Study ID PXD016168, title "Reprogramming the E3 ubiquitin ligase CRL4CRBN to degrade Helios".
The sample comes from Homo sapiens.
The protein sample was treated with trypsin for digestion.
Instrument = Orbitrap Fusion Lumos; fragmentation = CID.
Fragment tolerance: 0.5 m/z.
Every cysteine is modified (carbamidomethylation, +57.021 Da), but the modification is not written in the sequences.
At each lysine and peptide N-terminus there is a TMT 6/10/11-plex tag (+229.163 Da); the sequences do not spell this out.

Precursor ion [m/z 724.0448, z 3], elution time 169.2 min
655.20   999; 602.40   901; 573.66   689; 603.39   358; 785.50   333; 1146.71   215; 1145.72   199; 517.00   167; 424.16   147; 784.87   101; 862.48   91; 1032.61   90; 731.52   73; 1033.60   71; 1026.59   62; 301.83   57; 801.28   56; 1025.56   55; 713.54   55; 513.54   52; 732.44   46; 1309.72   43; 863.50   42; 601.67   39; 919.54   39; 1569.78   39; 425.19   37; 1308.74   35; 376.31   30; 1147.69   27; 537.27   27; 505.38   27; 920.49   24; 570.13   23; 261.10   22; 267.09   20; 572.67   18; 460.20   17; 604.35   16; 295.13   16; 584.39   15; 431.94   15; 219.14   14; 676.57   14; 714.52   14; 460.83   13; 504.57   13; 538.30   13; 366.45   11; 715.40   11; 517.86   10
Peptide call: M(ox)IDAGDALIYMEPEK
Certainty: 99%
Modified residues: oxidation on M1
Molecular formula: C90[13C]8H158N18[15N]2O30S2
Intensity explained: 76%
Backbone bonds with an ion: 8 of 14
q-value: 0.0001
Protein's organism: Homo sapiens
Precursor neutral mass: 2169.113 Da
Stretches of unproven order: M1-A7
Peaks accounted for:
ion	m/z
y3^2	301.83
y1	376.31
y2	505.38
y6^2	513.54
b8^2	517.00
y7^2	570.13
b9^2	573.66
y3	602.40
y3+i	603.39
b10^2	655.20
y4-H2O	713.54
y4-H2O+i	714.52
y4	731.52
b12^2	784.87
y5	862.48
y5+i	863.50
b7	919.54
b7+i	920.49
y6	1025.56
b8	1032.61
b8+i	1033.60
b9	1145.72
b10	1308.74